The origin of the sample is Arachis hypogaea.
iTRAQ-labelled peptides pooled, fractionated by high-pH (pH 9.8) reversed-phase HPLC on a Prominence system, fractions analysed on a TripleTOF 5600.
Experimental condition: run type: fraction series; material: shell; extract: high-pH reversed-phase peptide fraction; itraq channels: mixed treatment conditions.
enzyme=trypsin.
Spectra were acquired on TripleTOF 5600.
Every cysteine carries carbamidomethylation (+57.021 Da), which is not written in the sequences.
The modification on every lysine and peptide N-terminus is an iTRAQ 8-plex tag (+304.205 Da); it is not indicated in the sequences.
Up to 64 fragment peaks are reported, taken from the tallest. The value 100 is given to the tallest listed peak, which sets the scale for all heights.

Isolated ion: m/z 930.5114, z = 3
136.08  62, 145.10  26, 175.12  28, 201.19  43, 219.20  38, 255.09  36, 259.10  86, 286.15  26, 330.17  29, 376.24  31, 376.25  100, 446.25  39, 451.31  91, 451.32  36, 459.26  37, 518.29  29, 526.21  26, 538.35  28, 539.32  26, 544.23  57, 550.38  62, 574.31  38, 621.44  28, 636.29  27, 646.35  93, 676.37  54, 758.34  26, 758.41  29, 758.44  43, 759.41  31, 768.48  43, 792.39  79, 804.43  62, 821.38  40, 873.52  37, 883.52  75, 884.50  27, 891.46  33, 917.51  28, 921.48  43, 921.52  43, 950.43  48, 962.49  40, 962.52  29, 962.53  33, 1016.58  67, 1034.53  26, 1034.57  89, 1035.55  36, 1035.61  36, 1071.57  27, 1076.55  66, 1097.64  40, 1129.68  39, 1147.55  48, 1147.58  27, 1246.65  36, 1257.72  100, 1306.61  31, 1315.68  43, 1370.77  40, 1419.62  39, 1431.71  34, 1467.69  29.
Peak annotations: 175.12 y1 +R, 821.38 y7, 950.43 y8 +E, 1306.61 y11 +DQL, 376.25 b1 +A, 676.37 b3 +YH, 804.43 b4 +Q, 917.51 b5 +I, 459.26 b5++, 1016.58 b6 +V, 1129.68 b7 +L, 1257.72 b8 +Q, 286.15 y2-H2O, 330.17 int(ISE)
Sequence: AYHQIVLQILDQLEGEMISER
Est. probability: 99%
Formula: C116[13C]7H201N32[15N]O38S
Calculated mass: 2788.4736 Da
Explained intensity: 24%
Cleavages seen: 11 of 20
Residues the ladder does not order: Y2-H3, D11-L13, G15-E20